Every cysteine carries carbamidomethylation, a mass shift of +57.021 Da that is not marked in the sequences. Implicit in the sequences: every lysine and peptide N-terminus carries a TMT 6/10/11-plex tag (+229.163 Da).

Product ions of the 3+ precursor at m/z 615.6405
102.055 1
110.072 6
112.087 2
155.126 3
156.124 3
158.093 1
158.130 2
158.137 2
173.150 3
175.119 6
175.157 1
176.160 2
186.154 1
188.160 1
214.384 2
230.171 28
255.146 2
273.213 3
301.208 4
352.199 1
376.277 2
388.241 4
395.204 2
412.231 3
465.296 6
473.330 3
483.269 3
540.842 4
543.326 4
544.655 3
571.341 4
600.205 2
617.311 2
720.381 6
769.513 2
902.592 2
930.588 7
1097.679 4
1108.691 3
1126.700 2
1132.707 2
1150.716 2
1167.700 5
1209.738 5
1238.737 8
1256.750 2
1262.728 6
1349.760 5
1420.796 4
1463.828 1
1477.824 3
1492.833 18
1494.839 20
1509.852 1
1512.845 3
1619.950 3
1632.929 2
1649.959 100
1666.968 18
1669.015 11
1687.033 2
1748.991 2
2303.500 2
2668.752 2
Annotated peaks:
- y1+ +R, 175.119
- b1+ +A, 301.208
- b2+ +S, 388.241
- b5++ +PSK, 465.296
- b7+ +PA, 1097.679
- y1-NH3+, 158.093
- y4-H3PO4+, 412.231
- y5-H3PO4+, 483.269
- a1+, 273.213
- immonium R-NH3, 112.087
- whole tag, 230.171
Proposed peptide: ASPSKPAS(+79.97)APAS(+79.97)R
Estimated confidence: 0.90
PTMs: phosphorylation on S8 and phosphorylation on S12
Precursor mass error: -0.2 ppm
Bonds covered: 5 of 12
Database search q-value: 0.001
From protein: Microtubule-associated protein 4 (MAP4, P27816)
Location: 786-798
Organism: Homo sapiens
Precursor neutral mass: 1843.900 Da
Residues whose order the peaks leave open: P3-K5, P6-A7, S8-S12

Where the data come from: The sample was prepared from Homo sapiens. The sample: strain: iPSC line with NKX2-1 GFP and SFTPC tdTomato reporters; material: iPSC-derived alveolar epithelial type 2 cells; genotype: doxycycline-inducible KRAS G12D in AAVS1; extract: phosphopeptide enrichment; tmt mix: doxycycline vs vehicle. Digestion of the proteins employed trypsin. Spectra were acquired on Q Exactive HF-X. The software merged each recognised isotope cluster into one peak at charge 1.